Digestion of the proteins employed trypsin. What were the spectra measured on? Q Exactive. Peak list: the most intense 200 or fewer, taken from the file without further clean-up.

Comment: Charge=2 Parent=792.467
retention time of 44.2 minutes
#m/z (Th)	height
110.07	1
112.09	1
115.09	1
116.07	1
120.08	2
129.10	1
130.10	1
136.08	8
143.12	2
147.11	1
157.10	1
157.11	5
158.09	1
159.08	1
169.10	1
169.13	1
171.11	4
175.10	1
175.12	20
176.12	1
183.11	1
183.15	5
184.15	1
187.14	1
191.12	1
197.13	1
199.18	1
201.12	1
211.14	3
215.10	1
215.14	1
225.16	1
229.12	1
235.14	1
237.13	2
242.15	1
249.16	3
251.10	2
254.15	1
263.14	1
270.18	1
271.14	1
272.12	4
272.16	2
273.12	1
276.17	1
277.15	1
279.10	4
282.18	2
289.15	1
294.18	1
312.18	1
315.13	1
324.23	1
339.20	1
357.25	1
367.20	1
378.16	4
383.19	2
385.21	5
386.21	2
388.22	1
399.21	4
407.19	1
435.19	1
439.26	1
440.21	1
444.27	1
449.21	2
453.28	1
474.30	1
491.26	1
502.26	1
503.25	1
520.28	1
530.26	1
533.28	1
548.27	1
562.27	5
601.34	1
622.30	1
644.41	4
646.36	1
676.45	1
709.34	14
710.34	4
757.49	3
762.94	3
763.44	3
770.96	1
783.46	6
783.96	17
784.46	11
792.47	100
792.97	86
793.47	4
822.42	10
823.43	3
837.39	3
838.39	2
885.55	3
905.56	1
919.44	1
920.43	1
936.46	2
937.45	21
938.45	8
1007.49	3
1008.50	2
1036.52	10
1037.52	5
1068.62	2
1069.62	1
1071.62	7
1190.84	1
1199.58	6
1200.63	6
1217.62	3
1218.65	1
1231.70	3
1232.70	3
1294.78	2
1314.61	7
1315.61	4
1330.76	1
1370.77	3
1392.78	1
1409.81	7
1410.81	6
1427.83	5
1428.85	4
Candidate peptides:
1. RPVPLLTQYLLDR 0.99
Mods: none | Chemical formula: C73H122N20O19 | Calculated mass: 1582.9195 Da | Bonds covered: 8 of 12 | Observed mass: 1582.919 Da | Specificity: one end was not made by the enzyme | Order taken from the database: P4-L6, T7-Q8
Fragment ions: 792.47 is precursor^2 | 792.97 is precursor^2 iso1 | 175.12 is y_1 | 783.96 is precursor-NH3^2 | 784.46 is precursor-NH3^2 iso1 | 136.08 is imm. Y | 1409.81 is b_12 | 1410.81 is b_12 iso1 | 783.46 is precursor-H2O^2 | 157.11 is y_1-H2O | 1427.83 is y_12 | 793.47 is precursor^2 iso2 | 1231.70 is y_10 | 1232.70 is y_10 iso1 | 1068.62 is b_9 | 237.13 is b_2-NH3 | 1294.78 is b_11 | 158.09 is y_1-NH3 | 1392.78 is b_12-NH3 | 1330.76 is y_11 | 905.56 is b_8 | 112.09 is imm. R-NH3 | 1069.62 is b_9 iso1 | 273.12 is y_2-NH3 | 444.27 is b_8-H2O^2 | 676.45 is b_6 | 294.18 is internal PVP | 176.12 is y_1 iso1 | 453.28 is b_8^2 | 324.23 is internal PLL